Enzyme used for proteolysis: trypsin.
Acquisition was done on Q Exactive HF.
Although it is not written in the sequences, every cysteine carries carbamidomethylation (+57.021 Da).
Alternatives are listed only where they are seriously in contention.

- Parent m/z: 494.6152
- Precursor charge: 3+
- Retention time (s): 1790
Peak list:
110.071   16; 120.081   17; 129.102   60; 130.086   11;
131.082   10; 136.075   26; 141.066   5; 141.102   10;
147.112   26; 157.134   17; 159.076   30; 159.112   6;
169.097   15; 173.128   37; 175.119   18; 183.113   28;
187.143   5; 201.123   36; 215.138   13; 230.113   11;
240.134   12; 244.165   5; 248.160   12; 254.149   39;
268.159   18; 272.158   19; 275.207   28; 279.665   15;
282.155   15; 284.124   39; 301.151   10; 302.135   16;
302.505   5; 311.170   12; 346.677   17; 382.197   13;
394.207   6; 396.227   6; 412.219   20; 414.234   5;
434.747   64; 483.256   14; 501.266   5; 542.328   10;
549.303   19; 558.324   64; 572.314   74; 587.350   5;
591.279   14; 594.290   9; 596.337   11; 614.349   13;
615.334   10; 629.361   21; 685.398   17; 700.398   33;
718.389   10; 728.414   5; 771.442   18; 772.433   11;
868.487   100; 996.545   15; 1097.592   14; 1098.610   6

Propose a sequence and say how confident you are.
LSALTGAPAAAPADKK, probability 99%

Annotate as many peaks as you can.
129.10 is y1-H2O | 130.09 is y1-NH3 | 131.08 is SA-CO internal | 141.07 is SA-H2O internal | 141.10 is AP-CO internal | 147.11 is y1 | 159.08 is SA internal | 169.10 is AP internal | 173.13 is a2 | 183.11 is b2-H2O | 187.14 is LT-CO internal | 201.12 is b2 | 215.14 is LT internal | 230.11 is TGA internal | 240.13 is APA internal | 244.17 is a3 | 254.15 is b3-H2O | 272.16 is b3 | 275.21 is y2 | 279.67 is y5 2+ | 284.12 is PAD internal | 311.17 is APAA internal | 412.22 is PADK internal | 434.75 is y9 2+ | 549.30 is y12 2+ | 558.32 is y5 | 596.34 is b7-H2O | 614.35 is b7 | 629.36 is y6 | 700.40 is y7 | 868.49 is y9 | 996.55 is y11 | 1097.59 is y12

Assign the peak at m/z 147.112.
m/z 147.112 corresponds to y1, i.e. the last residue (K), charge 1+.